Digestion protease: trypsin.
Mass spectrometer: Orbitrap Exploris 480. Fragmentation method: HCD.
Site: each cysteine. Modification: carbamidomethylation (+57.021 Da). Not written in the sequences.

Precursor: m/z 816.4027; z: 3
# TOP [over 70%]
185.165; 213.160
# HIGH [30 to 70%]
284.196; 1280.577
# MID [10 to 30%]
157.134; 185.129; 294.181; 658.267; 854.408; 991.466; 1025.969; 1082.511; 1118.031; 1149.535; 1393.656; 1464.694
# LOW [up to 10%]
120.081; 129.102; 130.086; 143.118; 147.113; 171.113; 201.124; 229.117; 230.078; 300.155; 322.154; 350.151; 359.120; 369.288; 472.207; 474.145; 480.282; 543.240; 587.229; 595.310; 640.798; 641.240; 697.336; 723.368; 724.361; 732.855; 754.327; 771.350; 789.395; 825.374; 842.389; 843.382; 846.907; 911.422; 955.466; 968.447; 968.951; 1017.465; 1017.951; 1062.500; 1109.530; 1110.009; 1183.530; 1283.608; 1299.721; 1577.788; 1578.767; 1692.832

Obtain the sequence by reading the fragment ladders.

With m/z 816.4027 and charge 3+, the precursor has a neutral mass of 2446.186 Da.

Here is the y series, read from the C-terminus and starting from water plus a proton (19.018):
y1 147.113: +128.095 = K
y2 294.181: +147.068 = F
y4 480.282: +186.101 = a gap that fits S + V (order open)
y5 595.310: +115.028 = D
y6 723.368: +128.058 = Q
y7 854.408: +131.040 = M
y8 991.466: +137.058 = H
y9 1062.500: +71.034 = A
y10 1149.535: +87.035 = S
y11 1280.577: +131.042 = M
y12 1393.656: +113.079 = L/I
y13 1464.694: +71.038 = A
y14 1577.788: +113.094 = L/I
y15 1692.832: +115.044 = D
From the final y ion to the full peptide (MH+): 754.36 = an unread stretch

In the b series, reading runs from the N-terminus and begins at a proton (1.007):
b2 213.160: +212.153 = a gap that fits L/I + V (order open)
b3 284.196: +71.036 = A

Joining the ladders at b 284.196 and y 1692.832: 471.17 = an unread stretch

The steps fix (212.153 Da)A(471.17 Da)DLALMSAHMQD(186.101 Da)FK, where a mass stands for residues that they leave open. Mass does not tell L from I, so L stands for either.

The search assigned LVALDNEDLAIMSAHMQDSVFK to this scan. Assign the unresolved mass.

Gap 212.153 -> LV (212.152)
Gap 471.17 -> LDNE (471.197)
Gap 186.101 -> SV (186.100)
Its calculated mass is 2446.187 Da, and the precursor gives 2446.186.

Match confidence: 99%
Peak labels: 185.165: a2+, 213.160: b2+, 284.196: b3+, 1280.577: y11+, 1118.031: y20++, 1149.535: y10+, 157.134: int(AL-CO), 1025.969: y18++, 1393.656: y12+, 1464.694: y13+, 991.466: y8+, 294.181: y2+, 1082.511: y19++, 185.129: int(AL), 854.408: y7+, 968.951: y17++ isotope, 480.282: y4+, 846.907: y15++, 1062.500: y9+, 147.113: y1+, 300.155: int(ALD), 968.447: y17++, 732.855: y13++, 911.422: y16++, 474.145: int(DNED), 789.395: y14++, 120.081: Imm-F, 171.113: int(VA), 129.102: y1-H2O+, 723.368: y6+, 697.336: y12++, 359.120: int(DNE), 1017.465: y18-NH3++, 595.310: y5+, 1577.788: y14+, 229.117: int(LD), 230.078: int(DN), 472.207: int(LDNE), 143.118: int(VA-CO), 130.086: y1-NH3+, 1692.832: y15+, 640.798: y11++, 201.124: int(LD-CO)